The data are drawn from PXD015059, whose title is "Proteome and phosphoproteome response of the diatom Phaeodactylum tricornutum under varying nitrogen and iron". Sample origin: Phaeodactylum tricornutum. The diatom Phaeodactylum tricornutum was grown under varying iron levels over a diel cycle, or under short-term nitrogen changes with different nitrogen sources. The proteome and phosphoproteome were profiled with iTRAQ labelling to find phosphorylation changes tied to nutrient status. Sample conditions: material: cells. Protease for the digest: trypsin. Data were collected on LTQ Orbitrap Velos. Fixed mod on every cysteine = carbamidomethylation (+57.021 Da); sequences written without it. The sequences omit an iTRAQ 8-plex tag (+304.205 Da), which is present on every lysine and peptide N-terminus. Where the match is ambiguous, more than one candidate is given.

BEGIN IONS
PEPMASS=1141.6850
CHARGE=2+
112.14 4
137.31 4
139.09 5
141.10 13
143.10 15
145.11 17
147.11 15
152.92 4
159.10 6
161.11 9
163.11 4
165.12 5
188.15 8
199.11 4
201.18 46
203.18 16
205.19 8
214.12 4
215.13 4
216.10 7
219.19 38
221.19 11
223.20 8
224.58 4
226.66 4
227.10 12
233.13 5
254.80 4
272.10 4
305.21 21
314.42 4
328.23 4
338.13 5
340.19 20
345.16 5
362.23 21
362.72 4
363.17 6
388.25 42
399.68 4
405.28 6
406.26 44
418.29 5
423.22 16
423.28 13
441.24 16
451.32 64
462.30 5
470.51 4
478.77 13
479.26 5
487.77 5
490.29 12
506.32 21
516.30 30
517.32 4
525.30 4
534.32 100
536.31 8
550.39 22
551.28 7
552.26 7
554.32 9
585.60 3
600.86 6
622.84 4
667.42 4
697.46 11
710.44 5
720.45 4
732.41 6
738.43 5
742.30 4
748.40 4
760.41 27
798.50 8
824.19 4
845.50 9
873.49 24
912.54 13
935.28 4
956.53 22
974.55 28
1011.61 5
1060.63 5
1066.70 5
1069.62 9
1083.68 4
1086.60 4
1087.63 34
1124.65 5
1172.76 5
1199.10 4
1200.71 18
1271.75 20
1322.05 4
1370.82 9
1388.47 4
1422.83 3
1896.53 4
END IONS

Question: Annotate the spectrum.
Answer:
451.32 → y1 +K
550.39 → y2 +V
697.46 → y3 +F
798.50 → y4 +T
912.54 → y5 +N
1011.61 → y6 +V
406.26 → b1 +T
534.32 → b2 +Q
760.41 → b4 +PE
873.49 → b5 +L
974.55 → b6 +T
1087.63 → b7 +L
1200.71 → b8 +L
1271.75 → b9 +A
1370.82 → b10 +V
516.30 → b2-H2O
956.53 → b6-H2O
1069.62 → b7-H2O
506.32 → a2
845.50 → a5
199.11 → int PE-CO
214.12 → int VN
216.10 → int NT
227.10 → int PE
340.19 → int PEL
441.24 → int PELT
554.32 → int PELTL
305.21 → whole tag

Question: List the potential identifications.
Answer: TQPELTLLAVNTFVK, probability 0.99

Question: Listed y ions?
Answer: y1, y2, y3, y4, y5 and y6.

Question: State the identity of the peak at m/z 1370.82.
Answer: Assignment for m/z 1370.82: b10, i.e. the first 10 residues (TQPELTLLAV), charge 1+.

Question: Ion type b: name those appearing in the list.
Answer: b1, b2, b4, b5, b6, b7, b8, b9 and b10.

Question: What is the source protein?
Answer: Beta-adaptin appendage C-terminal subdomain domain-containing protein (PtAP1/2beta, B7S4C6), residues 84 to 98.